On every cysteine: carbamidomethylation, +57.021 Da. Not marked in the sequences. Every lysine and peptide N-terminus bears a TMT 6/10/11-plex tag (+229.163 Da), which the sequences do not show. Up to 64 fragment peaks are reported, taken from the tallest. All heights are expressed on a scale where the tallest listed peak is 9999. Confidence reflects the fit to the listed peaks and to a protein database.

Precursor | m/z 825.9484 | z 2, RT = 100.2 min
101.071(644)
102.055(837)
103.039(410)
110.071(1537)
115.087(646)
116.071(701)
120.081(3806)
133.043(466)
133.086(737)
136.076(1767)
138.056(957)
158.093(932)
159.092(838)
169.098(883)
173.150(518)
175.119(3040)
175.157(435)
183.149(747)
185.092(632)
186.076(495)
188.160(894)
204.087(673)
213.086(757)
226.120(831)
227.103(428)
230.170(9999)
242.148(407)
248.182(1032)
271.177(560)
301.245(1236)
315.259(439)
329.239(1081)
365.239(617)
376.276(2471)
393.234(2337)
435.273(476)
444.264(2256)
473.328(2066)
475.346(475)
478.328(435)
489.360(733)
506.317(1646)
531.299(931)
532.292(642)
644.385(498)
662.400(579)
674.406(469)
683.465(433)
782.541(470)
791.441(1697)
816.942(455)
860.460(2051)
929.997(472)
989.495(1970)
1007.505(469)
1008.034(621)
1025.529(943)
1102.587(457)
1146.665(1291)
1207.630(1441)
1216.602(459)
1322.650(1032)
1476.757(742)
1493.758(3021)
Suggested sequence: VDSLTDEINFLR (prob. 0.99)
Mods: only the fixed ones | Chemical formula: C70[13C]4H120N17[15N]O24 | Monoisotopic mass: 1649.8827 Da | Backbone bonds with an ion: 9 of 11 | From protein: IF rod domain-containing protein (F7D281) | Protein positions: 309-320 | Order not fixed by the main ion series: T5-D6, F10-L11
Fragment annotation: y1 at 175.119 | y3 at 435.273 | y5 at 662.400 | y6 at 791.441 | y8 at 1007.505 | y10 at 1207.630 | y11 at 1322.650 | b1 at 329.239 | b2 at 444.264 | b3 at 531.299 | b4 at 644.385 | b6 at 860.460 | b7 at 989.495 | b8 at 1102.587 | b9 at 1216.602 | b11 at 1476.757 | y1-NH3 at 158.093 | y2-NH3 at 271.177 | y4-NH3 at 532.292 | a1 at 301.245 | parent-H2O++ at 816.942 | E immonium at 102.055 | F immonium at 120.081 | tag ion at 230.170

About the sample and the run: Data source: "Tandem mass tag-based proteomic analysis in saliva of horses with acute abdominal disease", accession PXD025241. Source species: Equus caballus. Saliva collected by Salivette; acetone precipitation, DTT reduction, iodoacetamide alkylation, trypsin digestion, TMT 6-plex labelling with pooled internal standard; nano-LC (UltiMate 3000 RSLCnano) with Q Exactive Plus MS/MS. Conditions of this sample: material: saliva; mixed conditions: acute abdominal disease and healthy horses with pooled internal standard. For digestion, trypsin was used. The instrument was Q Exactive Plus.